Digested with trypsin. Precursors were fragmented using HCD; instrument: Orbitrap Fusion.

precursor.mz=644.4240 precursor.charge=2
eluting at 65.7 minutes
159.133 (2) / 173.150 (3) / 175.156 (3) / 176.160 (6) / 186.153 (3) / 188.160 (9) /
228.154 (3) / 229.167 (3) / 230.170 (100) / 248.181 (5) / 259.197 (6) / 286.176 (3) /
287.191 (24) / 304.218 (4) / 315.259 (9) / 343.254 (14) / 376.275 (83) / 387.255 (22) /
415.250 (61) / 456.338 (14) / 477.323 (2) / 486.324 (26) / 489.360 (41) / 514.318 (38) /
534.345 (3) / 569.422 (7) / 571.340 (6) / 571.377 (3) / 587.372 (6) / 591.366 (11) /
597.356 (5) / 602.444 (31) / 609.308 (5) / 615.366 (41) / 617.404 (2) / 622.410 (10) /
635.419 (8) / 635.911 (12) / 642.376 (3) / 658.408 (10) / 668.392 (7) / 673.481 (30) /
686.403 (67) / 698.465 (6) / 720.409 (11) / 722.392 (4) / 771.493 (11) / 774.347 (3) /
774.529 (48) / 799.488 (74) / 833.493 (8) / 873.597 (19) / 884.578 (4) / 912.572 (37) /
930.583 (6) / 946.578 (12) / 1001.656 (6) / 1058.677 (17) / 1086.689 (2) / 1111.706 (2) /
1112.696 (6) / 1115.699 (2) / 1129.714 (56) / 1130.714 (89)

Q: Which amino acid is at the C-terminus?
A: K, that is, lysine.

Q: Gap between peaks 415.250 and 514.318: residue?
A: It works out to 99.068, which fits valine (V) (residue mass 99.068).

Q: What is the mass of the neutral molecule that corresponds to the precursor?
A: 1286.833 Da, obtained as 2 × (m/z − 1.00728).

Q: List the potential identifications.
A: [TMT6plex]-GQVTALIK[TMT6plex]
Assignment confidence: confident

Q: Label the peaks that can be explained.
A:
230.17  cleaved tag
259.20  a_1
286.18  internal TAL
287.19  b_1
376.28  y_1
387.26  a_2
415.25  b_2
486.32  a_3
489.36  y_2
514.32  b_3
587.37  a_4
597.36  b_4-H2O
602.44  y_3
615.37  b_4
635.42  parent-H2O 2+
635.91  parent-NH3 2+
658.41  a_5
668.39  b_5-H2O
673.48  y_4
686.40  b_5
771.49  a_6
774.53  y_5
799.49  b_6
873.60  y_6
884.58  a_7
912.57  b_7
1001.66  y_7

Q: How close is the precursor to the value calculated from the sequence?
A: Since the calculated m/z is 644.4237, the error works out to +0.5 ppm.